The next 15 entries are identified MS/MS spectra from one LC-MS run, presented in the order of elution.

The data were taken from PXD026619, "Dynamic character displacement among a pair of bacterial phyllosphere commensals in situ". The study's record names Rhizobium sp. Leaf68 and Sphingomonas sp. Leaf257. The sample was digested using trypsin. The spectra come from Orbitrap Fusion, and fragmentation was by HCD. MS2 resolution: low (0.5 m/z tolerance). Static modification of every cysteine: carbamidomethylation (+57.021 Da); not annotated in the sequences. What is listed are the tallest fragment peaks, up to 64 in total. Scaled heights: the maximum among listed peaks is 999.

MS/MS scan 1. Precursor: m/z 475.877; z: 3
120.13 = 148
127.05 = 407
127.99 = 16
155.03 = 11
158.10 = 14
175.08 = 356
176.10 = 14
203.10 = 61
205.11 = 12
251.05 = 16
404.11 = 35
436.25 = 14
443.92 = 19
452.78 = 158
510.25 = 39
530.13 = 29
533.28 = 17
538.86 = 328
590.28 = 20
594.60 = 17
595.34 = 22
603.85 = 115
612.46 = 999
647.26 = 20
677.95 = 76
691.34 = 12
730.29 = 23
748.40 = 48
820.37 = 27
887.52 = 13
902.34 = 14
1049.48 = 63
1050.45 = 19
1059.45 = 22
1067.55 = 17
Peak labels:
mz,ion
612.46,y(10)²⁺
175.08,y(1)
538.86,y(9)²⁺
452.78,y(7)²⁺
120.13,immonium F
677.95,y(11)²⁺
203.10,b(2)
748.40,y(6)
510.25,y(8)²⁺
404.11,y(3)
730.29,y(6)-H2O
1059.45,y(9)-NH3
647.26,y(5)
Proposed sequence: AMFGDRTNENDR
Est. probability: 0.99
Formula: C56H88N20O22S | Observed mass: 1424.609 Da

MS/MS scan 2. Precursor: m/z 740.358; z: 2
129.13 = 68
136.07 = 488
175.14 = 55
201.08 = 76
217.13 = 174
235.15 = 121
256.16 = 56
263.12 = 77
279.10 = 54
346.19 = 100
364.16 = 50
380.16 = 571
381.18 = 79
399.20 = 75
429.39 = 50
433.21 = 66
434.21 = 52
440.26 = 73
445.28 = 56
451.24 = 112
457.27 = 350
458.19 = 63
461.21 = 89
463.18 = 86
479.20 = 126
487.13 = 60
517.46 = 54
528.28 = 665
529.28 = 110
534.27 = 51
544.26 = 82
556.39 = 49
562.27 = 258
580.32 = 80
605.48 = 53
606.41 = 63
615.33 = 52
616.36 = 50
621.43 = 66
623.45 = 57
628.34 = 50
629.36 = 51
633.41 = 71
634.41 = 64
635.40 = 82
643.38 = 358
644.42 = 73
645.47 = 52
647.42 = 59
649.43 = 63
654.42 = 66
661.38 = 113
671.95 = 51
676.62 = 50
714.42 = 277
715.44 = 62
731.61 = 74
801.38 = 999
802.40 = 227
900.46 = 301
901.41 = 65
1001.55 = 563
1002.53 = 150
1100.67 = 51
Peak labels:
mz,ion
801.38,y(8)
528.28,y(5)
380.16,b(3)
1001.55,y(10)
136.07,immonium Y
643.38,y(6)
457.27,y(4)
900.46,y(9)
714.42,y(7)
562.27,b(5)-H2O
802.40,y(8) isotope
217.13,b(2)
1002.53,y(10) isotope
479.20,b(4)
661.38,b(6)-H2O
451.24,a(4)
529.28,y(5) isotope
461.21,b(4)-H2O
580.32,b(5)
381.18,b(3) isotope
644.42,y(6) isotope
440.26,y(4)-NH3
901.41,y(9) isotope
458.19,y(4) isotope
715.44,y(7) isotope
175.14,y(1)
1100.67,y(11)
Proposed sequence: TDYVTVSADAPQGR
Est. probability: 0.99
Formula: C62H98N18O24 | Observed mass: 1478.701 Da

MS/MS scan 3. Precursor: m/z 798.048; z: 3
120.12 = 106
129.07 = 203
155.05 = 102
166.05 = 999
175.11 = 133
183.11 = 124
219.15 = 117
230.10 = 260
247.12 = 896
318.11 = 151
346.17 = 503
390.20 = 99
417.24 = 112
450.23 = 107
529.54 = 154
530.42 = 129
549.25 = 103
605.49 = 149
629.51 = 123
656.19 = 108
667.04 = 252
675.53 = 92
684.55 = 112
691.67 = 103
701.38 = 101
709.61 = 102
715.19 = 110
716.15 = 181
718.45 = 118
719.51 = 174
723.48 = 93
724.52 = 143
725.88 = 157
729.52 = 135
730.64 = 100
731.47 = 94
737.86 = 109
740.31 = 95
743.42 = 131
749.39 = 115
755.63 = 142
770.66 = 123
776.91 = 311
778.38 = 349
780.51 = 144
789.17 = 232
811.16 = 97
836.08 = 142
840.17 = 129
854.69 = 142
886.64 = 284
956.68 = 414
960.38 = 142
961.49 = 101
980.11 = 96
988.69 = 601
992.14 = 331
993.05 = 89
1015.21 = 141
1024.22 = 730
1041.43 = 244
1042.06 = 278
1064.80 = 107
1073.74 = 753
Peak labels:
mz,ion
247.12,b(2)
1073.74,y(20)²⁺
1024.22,y(19)²⁺
988.69,y(18)²⁺
346.17,b(3)
778.38,y(14)²⁺
886.64,y(16)²⁺
318.11,a(3)
605.49,y(10)²⁺
836.08,y(15)²⁺
960.38,y(17)²⁺
175.11,y(1)
219.15,a(2)
417.24,b(4)
684.55,y(12)²⁺
656.19,y(11)²⁺
120.12,immonium F
390.20,y(3)
Proposed sequence: VM[Oxidation]VAGFTDTSGTPKYNM[Oxidation]GLSQR
Est. probability: 0.99
Formula: C101H162N28O35S2 | Observed mass: 2391.122 Da

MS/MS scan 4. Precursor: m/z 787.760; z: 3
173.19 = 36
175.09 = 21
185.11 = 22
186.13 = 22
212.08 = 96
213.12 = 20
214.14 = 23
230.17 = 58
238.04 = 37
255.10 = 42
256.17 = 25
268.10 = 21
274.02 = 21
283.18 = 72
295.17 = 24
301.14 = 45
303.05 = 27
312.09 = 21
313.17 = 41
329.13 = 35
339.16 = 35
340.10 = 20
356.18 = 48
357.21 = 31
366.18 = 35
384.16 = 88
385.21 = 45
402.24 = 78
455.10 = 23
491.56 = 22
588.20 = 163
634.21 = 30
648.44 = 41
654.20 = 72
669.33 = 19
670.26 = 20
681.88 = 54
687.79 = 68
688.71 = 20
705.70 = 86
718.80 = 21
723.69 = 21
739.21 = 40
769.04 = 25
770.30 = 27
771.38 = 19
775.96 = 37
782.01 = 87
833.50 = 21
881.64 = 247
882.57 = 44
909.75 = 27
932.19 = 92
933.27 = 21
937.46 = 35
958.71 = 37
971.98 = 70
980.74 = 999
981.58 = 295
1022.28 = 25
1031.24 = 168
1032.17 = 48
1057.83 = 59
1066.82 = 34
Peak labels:
mz,ion
980.74,y(17)²⁺
881.64,y(15)²⁺
1031.24,y(18)²⁺
588.20,y(15)³⁺
212.08,b(3)-H2O
932.19,y(16)²⁺
384.16,b(5)-H2O
782.01,p-H2O³⁺
402.24,b(5)
283.18,b(4)-H2O
230.17,b(3)
301.14,b(4)
175.09,y(1)
Proposed sequence: GATATPTPQQLLTATPQQRPQR
Est. probability: 0.99
Formula: C100H169N33O33 | Observed mass: 2360.258 Da

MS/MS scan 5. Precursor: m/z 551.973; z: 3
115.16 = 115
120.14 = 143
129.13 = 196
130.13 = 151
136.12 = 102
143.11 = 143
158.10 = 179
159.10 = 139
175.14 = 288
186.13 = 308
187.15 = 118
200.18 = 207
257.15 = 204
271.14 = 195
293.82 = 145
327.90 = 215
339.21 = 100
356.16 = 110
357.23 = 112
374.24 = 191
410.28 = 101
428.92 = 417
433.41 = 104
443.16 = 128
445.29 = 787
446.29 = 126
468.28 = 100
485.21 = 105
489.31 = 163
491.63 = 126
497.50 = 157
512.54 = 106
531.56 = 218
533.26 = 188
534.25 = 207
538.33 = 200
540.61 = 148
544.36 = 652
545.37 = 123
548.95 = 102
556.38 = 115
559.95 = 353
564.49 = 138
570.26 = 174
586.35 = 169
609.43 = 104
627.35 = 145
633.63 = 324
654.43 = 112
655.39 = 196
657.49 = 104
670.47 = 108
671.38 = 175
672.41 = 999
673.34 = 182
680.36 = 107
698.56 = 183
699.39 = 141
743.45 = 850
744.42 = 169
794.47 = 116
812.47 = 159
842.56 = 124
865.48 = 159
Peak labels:
mz,ion
672.41,y(6)
743.45,y(7)
445.29,y(4)
544.36,y(5)
175.14,y(1)
538.33,b(6)-H2O
655.39,y(6)-NH3
271.14,b(3)
374.24,y(3)
673.34,y(6) isotope
158.10,y(1)-NH3
744.42,y(7) isotope
812.47,b(9)
627.35,b(7)
143.11,b(2)
443.16,b(5)
446.29,y(4) isotope
842.56,y(8)
545.37,y(5) isotope
794.47,b(9)-H2O
115.16,a(2)
556.38,b(6)
357.23,y(3)-NH3
654.43,y(6)-H2O
680.36,b(8)-H2O
Proposed sequence: AAQATLAANVAQVAQAR
Est. probability: 0.99
Formula: C69H120N24O23 | Observed mass: 1652.897 Da

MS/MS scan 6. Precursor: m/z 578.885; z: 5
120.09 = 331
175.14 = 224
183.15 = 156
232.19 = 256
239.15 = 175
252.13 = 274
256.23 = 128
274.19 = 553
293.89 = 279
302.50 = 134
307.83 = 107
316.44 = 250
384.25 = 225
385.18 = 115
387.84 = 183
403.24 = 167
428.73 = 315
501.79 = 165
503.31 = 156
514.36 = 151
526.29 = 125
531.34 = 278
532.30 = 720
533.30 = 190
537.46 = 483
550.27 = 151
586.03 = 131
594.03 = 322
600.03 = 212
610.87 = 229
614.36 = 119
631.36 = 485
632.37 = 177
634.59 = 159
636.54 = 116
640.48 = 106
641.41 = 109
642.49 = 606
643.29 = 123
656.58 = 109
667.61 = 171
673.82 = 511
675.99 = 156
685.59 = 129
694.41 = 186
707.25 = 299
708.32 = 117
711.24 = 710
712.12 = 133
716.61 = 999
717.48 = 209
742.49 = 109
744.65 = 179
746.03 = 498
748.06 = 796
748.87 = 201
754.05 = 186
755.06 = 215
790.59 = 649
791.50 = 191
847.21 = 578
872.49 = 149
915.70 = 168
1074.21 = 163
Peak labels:
mz,ion
716.61,b(17)³⁺ or y(11)²⁺
532.30,y(4)
711.24,y(17)³⁺
790.59,y(12)²⁺
847.21,y(13)²⁺
274.19,y(2)
673.82,b(16)³⁺
631.36,y(5)
120.09,immonium F
531.34,b(4)
384.25,b(3)
175.14,y(1)
600.03,b(10)²⁺
533.30,y(4) isotope
754.05,b(18)³⁺ or y(18)³⁺
239.15,b(2)-NH3
915.70,y(14)²⁺
403.24,y(3)
1074.21,b(17)²⁺
503.31,a(4)
514.36,b(4)-NH3 or y(4)-H2O
872.49,y(7)
256.23,b(2)
614.36,b(5)-H2O or y(5)-NH3
656.58,b(11)²⁺
742.49,b(6)-H2O
Proposed sequence: VRQFTQDDAHIFCREDQIVEEVR
Est. probability: 0.99
Formula: C123H192N38O41S | Observed mass: 2889.389 Da

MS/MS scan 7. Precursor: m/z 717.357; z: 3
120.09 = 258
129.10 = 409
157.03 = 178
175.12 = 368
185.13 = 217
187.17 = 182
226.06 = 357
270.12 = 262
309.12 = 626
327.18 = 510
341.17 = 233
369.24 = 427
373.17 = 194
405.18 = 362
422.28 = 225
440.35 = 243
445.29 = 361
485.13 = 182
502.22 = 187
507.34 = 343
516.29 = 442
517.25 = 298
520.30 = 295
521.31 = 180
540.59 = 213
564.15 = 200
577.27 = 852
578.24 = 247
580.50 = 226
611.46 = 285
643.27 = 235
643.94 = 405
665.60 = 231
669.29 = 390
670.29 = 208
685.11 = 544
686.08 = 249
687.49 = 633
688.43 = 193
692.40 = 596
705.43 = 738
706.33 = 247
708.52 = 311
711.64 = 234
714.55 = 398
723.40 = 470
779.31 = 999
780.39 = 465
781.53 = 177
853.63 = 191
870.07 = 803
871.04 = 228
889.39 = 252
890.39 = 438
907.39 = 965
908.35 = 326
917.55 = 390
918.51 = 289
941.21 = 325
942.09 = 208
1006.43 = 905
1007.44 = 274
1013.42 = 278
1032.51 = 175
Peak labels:
mz,ion
779.31,y(7)
907.39,y(8)
1006.43,y(9)
577.27,y(5)
705.43,b(7)
692.40,y(6)
723.40,y(13)²⁺
780.39,y(7) isotope
516.29,b(10)²⁺
175.12,y(1)
405.18,y(3)
507.34,b(10)-H2O²⁺
908.35,y(8) isotope
520.30,y(4)
1007.44,y(9) isotope
120.09,immonium F
889.39,y(8)-H2O
706.33,b(7) isotope
578.24,y(5) isotope
711.64,p-H2O³⁺
502.22,y(4)-H2O
157.03,y(1)-H2O
Proposed sequence: FATTQGVPQTLVQSDGDMVR
Est. probability: 0.90
Formula: C91H148N26O32S | Observed mass: 2149.049 Da

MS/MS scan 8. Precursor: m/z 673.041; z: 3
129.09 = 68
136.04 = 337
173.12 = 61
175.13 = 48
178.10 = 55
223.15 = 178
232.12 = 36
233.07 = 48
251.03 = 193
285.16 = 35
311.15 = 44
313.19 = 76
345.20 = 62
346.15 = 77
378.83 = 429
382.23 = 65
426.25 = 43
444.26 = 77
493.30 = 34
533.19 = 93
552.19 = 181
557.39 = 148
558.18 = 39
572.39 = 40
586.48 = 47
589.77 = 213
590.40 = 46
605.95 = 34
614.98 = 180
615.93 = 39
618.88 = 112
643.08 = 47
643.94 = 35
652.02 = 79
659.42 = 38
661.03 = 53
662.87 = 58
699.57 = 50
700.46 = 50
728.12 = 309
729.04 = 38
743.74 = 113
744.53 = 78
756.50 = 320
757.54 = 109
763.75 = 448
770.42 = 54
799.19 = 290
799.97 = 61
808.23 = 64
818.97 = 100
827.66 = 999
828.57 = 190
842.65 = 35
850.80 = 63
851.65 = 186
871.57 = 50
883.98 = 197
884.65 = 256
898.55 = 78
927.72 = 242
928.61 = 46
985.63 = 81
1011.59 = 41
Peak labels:
mz,ion
827.66,y(16)²⁺
763.75,y(14)²⁺
378.83,y(7)²⁺
136.04,immonium Y
756.50,y(7)
728.12,y(13)²⁺
799.19,y(15)²⁺
927.72,y(18)²⁺
589.77,y(17)³⁺
883.98,y(17)²⁺
251.03,b(2)
552.19,y(16)³⁺
614.98,y(11)²⁺
223.15,a(2)
557.39,y(10)²⁺
618.88,y(18)³⁺
757.54,y(7) isotope
533.19,y(15)³⁺
985.63,y(9)
346.15,b(3)-H2O
345.20,y(3)
871.57,y(8)
175.13,y(1)
233.07,b(2)-H2O
572.39,y(5)
659.42,y(6)
232.12,y(2)
493.30,y(9)²⁺
Proposed sequence: YSIGAALLDKNDPSKVLGR
Est. probability: 0.99
Formula: C89H149N25O28 | Observed mass: 2016.101 Da

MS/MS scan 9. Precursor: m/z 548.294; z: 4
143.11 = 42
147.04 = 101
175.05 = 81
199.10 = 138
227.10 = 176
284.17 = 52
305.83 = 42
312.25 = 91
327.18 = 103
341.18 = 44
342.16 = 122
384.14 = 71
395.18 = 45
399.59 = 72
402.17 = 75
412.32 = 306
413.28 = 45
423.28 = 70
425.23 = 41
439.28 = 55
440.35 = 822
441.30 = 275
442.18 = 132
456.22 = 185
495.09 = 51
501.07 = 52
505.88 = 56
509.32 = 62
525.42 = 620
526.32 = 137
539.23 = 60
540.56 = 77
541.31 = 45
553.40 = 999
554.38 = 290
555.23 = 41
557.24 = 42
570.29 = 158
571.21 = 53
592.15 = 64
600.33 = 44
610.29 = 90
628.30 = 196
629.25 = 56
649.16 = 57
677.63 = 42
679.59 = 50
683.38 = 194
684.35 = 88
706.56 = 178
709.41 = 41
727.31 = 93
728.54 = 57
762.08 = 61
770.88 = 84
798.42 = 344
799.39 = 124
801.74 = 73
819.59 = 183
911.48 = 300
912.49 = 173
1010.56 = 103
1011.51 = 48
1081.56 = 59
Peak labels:
mz,ion
553.40,b(5)
440.35,b(4)
525.42,a(5)
798.42,y(6)
412.32,a(4)
911.48,y(7)
554.38,b(5) isotope
441.30,y(3)
683.38,y(5)
456.22,y(7)²⁺
819.59,y(15)²⁺
706.56,y(13)²⁺
912.49,y(7) isotope
570.29,y(4)
799.39,y(6) isotope
342.16,y(5)²⁺
1010.56,y(8)
327.18,b(3)
312.25,y(2)
684.35,y(5) isotope
770.88,y(14)²⁺
175.05,y(1)
1081.56,y(9)
505.88,y(8)²⁺
571.21,y(4) isotope
1011.51,y(8) isotope
Proposed sequence: RLGLLPEGGDTAVLDLEEHR
Est. probability: 0.99
Formula: C94H156N28O32 | Observed mass: 2189.147 Da

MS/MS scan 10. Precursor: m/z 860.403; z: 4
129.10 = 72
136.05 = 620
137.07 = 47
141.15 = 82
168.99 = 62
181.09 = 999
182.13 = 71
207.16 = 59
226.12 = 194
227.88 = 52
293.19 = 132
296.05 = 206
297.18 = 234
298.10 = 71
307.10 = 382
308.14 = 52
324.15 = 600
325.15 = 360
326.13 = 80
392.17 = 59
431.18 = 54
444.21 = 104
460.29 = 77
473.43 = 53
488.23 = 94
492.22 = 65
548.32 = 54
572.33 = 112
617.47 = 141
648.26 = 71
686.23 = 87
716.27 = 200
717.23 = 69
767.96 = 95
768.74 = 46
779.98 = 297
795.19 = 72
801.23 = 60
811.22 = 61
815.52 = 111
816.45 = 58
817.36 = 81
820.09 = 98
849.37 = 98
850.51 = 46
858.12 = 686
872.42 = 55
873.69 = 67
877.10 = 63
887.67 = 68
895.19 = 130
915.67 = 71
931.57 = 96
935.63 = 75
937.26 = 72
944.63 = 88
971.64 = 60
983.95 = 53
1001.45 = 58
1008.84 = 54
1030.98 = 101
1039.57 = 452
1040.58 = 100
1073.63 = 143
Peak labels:
mz,ion
858.12,y(14)²⁺
136.05,immonium Y
324.15,b(2)
1039.57,b(9)
307.10,y(2)
296.05,a(2)
444.21,y(3)
1040.58,b(9) isotope
931.57,y(24)³⁺
767.96,y(20)³⁺
686.23,y(5)-NH3
817.36,y(6)
129.10,y(1)-H2O
648.26,b(6)
915.67,y(15)²⁺
492.22,b(4)
811.22,b(7)
1008.84,y(17)²⁺
473.43,y(7)²⁺
Proposed sequence: YCPAGVYEVVGVEEGDPKFVINAQNCVHCK
Est. probability: 0.90
Formula: C150H228N40O47S3 | Observed mass: 3437.583 Da

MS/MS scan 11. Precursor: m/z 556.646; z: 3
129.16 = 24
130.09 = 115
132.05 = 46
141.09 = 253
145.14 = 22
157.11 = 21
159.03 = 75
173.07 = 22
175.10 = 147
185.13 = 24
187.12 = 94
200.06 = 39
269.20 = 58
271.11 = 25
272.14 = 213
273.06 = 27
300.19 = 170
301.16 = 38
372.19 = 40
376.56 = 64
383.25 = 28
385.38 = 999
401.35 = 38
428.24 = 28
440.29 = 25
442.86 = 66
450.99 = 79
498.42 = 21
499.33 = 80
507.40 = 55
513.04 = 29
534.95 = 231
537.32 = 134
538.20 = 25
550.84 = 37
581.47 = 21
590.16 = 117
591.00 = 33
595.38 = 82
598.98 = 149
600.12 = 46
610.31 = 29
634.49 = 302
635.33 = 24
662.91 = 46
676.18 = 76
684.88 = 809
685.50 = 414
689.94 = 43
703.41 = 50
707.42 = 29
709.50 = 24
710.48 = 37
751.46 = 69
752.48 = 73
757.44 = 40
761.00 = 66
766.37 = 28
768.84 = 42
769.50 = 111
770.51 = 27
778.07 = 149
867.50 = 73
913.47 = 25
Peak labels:
mz,ion
385.38,y(6)²⁺
684.88,y(12)²⁺
634.49,y(11)²⁺
534.95,y(9)²⁺
272.14,a(2) or y(2)-H2O
300.19,b(2)
778.07,y(13)²⁺
598.98,y(10)²⁺
175.10,y(1)
590.16,y(10)-H2O²⁺ or y(10)-NH3²⁺
769.50,y(6)
159.03,immonium W
751.46,y(6)-H2O
442.86,y(7)²⁺
689.94,b(12)²⁺
401.35,b(3)
383.25,b(3)-H2O
770.51,y(6) isotope
Proposed sequence: LWTAQAIDPIRLDR
Est. probability: 0.99
Formula: C75H122N22O21 | Observed mass: 1666.916 Da

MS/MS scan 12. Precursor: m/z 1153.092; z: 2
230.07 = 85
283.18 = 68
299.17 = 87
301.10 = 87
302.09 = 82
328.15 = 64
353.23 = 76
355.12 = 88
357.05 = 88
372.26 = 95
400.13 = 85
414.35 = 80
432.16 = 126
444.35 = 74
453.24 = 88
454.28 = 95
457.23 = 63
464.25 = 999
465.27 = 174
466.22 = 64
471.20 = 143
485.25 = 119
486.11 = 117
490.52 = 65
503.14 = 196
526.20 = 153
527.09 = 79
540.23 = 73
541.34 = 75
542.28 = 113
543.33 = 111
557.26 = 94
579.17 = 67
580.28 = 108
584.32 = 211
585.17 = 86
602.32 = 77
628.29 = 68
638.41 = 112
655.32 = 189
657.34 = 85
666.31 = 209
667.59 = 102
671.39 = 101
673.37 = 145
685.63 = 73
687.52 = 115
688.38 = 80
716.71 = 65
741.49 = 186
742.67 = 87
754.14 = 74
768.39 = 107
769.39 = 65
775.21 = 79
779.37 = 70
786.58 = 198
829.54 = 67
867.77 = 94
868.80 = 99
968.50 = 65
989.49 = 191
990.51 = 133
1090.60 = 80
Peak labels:
mz,ion
464.25,y(4)
584.32,b(6)-H2O
666.31,y(6)
503.14,b(5)
989.49,y(9)
655.32,b(7)-H2O
465.27,y(4) isotope
673.37,b(7)
990.51,y(9) isotope
432.16,b(4)
485.25,b(5)-H2O
768.39,b(8)-H2O
667.59,y(13)²⁺
1090.60,y(10)
602.32,b(6)
779.37,y(7)
579.17,y(5)
Proposed sequence: MATQAVALVSDAGTPLISDPGYK
Est. probability: 0.99
Formula: C101H165N25O34S | Observed mass: 2304.169 Da

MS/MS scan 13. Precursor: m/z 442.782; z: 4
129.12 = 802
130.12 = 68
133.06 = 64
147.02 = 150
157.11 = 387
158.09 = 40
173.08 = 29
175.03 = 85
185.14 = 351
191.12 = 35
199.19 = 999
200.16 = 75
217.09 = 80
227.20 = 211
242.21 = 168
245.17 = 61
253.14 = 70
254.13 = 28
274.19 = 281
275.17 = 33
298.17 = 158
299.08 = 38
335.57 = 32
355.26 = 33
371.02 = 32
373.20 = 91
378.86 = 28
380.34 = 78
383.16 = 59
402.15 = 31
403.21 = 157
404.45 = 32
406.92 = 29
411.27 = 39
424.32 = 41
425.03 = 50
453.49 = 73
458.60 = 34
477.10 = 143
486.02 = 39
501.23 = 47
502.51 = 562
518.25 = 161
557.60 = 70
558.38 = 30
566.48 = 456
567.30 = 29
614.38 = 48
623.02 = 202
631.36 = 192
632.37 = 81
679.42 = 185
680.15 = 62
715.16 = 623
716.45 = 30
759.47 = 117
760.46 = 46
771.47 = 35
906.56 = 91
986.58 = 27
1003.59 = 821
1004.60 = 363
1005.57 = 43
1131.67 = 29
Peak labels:
mz,ion
199.19,a(2)
1003.59,y(8)
715.16,y(12)²⁺
502.51,y(8)²⁺
566.48,y(9)²⁺
157.11,y(1)-H2O
1004.60,y(8) isotope
274.19,y(2)
227.20,b(2)
623.02,y(10)²⁺
631.36,y(5)
679.42,y(11)²⁺
518.25,y(4)
403.21,y(3)
477.10,y(12)³⁺
759.47,y(6)
906.56,y(7)
175.03,y(1)
632.37,y(5) isotope
501.23,y(4)-NH3
760.46,y(6) isotope
411.27,b(4)
771.47,y(13)²⁺
1131.67,y(9)
986.58,y(8)-NH3
Proposed sequence: LIIAIIKPFKLDEVR
Est. probability: 0.99
Formula: C85H146N20O20 | Observed mass: 1767.099 Da

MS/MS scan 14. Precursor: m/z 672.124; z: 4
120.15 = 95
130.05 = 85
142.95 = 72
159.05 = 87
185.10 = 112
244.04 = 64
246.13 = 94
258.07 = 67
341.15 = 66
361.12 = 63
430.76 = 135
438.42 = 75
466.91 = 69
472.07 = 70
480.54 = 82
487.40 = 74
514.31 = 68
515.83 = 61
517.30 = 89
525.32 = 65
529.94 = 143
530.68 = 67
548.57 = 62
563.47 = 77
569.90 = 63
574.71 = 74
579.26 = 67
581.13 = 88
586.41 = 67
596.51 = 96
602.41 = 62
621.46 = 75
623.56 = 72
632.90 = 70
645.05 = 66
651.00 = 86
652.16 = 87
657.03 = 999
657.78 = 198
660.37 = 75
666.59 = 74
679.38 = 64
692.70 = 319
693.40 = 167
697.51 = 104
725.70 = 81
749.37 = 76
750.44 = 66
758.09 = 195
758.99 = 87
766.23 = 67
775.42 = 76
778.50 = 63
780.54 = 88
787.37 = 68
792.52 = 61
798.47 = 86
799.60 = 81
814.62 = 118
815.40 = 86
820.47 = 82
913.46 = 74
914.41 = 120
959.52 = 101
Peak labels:
mz,ion
657.03,y(13)²⁺
692.70,y(14)²⁺
758.09,y(15)²⁺
529.94,b(11)²⁺
814.62,y(16)²⁺
959.52,b(10)
246.13,y(2)
652.16,b(13)²⁺
130.05,y(1)-NH3
820.47,y(25)³⁺
480.54,b(10)²⁺
775.42,b(8)
660.37,y(6)
586.41,b(12)²⁺
Proposed sequence: INQHPGAGIAVLMAPGADALKTAELVK
Est. probability: 0.90
Formula: C119H201N33O35S | Observed mass: 2684.467 Da

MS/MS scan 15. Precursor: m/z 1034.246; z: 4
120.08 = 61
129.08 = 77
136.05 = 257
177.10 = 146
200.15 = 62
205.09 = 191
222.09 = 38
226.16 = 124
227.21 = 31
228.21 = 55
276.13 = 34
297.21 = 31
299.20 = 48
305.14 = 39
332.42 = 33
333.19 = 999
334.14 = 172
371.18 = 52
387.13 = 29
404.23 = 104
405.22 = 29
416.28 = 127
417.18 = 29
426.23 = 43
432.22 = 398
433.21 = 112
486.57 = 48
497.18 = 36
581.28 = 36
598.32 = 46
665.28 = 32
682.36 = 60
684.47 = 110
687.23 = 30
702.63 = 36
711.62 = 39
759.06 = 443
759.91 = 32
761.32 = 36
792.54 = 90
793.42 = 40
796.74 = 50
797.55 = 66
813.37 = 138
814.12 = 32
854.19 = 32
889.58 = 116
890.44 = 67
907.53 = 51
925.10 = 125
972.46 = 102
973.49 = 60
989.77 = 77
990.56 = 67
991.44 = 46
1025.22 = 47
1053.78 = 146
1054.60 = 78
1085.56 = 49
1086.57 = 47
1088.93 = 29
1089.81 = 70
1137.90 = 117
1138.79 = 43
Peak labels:
mz,ion
333.19,b(3)
759.06,y(22)³⁺
432.22,b(4)
136.05,immonium Y
205.09,b(2)
177.10,a(2)
1053.78,y(20)²⁺
813.37,y(23)³⁺
416.28,y(4)
925.10,y(17)²⁺
1137.90,y(22)²⁺
889.58,y(16)²⁺
433.21,b(4) isotope
684.47,y(12)²⁺
404.23,a(4)
792.54,y(7)
120.08,immonium F
228.21,y(2)-H2O
907.53,y(8)
793.42,y(7) isotope
305.14,a(3)
417.18,y(4) isotope
Proposed sequence: GFQVPGTDNLYQTLYYPAAADAANPKPEFSDNFDLGAR
Est. probability: 0.90
Formula: C187H269N47O60 | Observed mass: 4132.955 Da